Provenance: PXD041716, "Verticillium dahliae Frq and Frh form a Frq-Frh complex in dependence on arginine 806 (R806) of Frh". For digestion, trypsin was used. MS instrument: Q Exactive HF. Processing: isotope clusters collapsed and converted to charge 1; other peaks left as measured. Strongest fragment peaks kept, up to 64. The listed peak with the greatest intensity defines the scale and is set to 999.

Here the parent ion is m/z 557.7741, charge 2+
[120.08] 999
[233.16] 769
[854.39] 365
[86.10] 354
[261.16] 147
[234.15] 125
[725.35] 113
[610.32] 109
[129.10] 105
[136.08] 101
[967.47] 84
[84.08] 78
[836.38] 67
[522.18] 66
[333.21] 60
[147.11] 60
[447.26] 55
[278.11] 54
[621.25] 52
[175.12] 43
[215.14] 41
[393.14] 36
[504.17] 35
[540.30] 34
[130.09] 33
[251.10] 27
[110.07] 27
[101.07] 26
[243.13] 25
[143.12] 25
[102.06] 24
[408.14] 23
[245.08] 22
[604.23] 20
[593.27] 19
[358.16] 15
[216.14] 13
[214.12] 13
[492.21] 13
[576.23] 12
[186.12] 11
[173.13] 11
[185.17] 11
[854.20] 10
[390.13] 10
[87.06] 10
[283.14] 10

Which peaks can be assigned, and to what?
84.08: Imm-K-NH3 | 86.10: Imm-L/I | 87.06: Imm-N | 102.06: Imm-E | 120.08: Imm-F | 129.10: y1-H2O+ | 130.09: y1-NH3+ | 136.08: Imm-Y | 147.11: y1+ | 186.12: NV-CO internal | 214.12: NV internal | 215.14: LE-CO internal | 216.14: y2-H2O+ | 233.16: a2+ | 234.15: y2+ | 243.13: LE internal | 245.08: ED internal | 261.16: b2+ | 278.11: YN internal | 333.21: y3+ | 358.16: LED internal | 390.13: EDY-H2O internal | 393.14: DYN internal | 408.14: EDY internal | 447.26: y4+ | 492.21: DYNV internal | 522.18: EDYN internal | 610.32: y5+ | 725.35: y6+ | 836.38: y7-H2O+ | 854.39: y7+ | 967.47: y8+

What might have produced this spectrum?
FLEDYNVSK
Certainty: 0.99

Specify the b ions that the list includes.
b2.

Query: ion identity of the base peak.
m/z 120.08 is labelled Imm-F, which refers to the immonium ion of phenylalanine.

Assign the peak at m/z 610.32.
m/z 610.32 is due to y5+, that is, the last 5 residues (YNVSK), charge 1+.

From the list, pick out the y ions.
y1, y2, y3, y4, y5, y6, y7 and y8.